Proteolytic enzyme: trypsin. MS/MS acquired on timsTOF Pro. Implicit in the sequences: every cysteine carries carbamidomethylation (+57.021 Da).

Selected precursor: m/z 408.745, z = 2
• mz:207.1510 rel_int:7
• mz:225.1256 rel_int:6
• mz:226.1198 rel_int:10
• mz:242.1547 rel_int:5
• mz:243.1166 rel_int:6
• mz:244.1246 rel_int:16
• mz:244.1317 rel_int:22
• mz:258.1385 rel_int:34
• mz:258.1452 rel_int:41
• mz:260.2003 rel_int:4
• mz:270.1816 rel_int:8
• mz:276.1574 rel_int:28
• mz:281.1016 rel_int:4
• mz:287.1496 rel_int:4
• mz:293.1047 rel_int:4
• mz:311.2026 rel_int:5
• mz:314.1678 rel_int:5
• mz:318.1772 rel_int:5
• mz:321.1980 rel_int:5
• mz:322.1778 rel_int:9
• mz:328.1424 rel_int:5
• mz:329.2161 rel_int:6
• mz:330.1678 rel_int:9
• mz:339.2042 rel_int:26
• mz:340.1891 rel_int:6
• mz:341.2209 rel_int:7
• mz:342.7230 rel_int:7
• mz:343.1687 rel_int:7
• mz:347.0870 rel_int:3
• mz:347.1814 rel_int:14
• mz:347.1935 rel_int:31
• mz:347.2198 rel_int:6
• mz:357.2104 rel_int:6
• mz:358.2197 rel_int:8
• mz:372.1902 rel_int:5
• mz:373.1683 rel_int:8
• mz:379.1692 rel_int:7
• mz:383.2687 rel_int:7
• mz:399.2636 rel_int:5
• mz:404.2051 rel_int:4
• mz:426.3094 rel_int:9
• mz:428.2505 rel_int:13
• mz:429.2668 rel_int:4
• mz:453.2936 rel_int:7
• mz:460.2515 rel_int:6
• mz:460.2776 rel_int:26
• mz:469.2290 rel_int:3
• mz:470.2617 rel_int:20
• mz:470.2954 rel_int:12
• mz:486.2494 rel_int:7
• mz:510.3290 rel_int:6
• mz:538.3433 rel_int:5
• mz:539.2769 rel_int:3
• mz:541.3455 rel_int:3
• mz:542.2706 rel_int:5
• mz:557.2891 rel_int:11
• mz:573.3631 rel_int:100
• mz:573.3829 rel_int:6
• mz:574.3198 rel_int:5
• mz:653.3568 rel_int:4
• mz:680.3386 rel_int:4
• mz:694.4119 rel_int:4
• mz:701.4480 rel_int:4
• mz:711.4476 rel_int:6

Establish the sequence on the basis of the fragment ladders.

The precursor ion (m/z 408.745, charge 2+) has a neutral mass of 815.475 Da.

y ions in order from the C-terminus, measured from water plus a proton (19.018):
y2 276.1574: +257.1396 = possibly E + K, or R + T (order not shown)
y3 347.1935: +71.0361 = A
y4 460.2776: +113.0841 = L/I
y5 573.3631: +113.0855 = L/I
y6 701.4480: +128.0849 = K
Going from the last y ion to the whole peptide (MH+): 115.03 = D

b ions in order from the N-terminus, measured from a proton (1.007):
b2 244.1317: +243.1244 = possibly D + K, or R + S (order not shown)
b3 357.2104: +113.0787 = L/I
b4 470.2954: +113.0850 = L/I
Remaining mass between the last b ion and MH+ - H2O: 328.18 = an open gap

Result: DKLLA[257.1396 Da], incomplete where a mass is shown. Any L could be I.

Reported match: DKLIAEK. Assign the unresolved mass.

257.1396 = EK (calculated 257.138)
Calculated mass 815.475 Da; observed 815.475 Da.

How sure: very strong
Fragment matches: 276.1574 y2, 347.1935 y3, 460.2776 y4, 573.3631 y5, 701.4480 y6, 244.1317 b2, 357.2104 b3, 470.2954 b4, 258.1452 y2-18, 330.1678 y3-17, 342.7230 y6-17^2, 226.1198 b2-18, 339.2042 b3-18, 340.1891 b3-17, 653.3568 b6-17, 329.2161 a3, 426.3094 int KLIA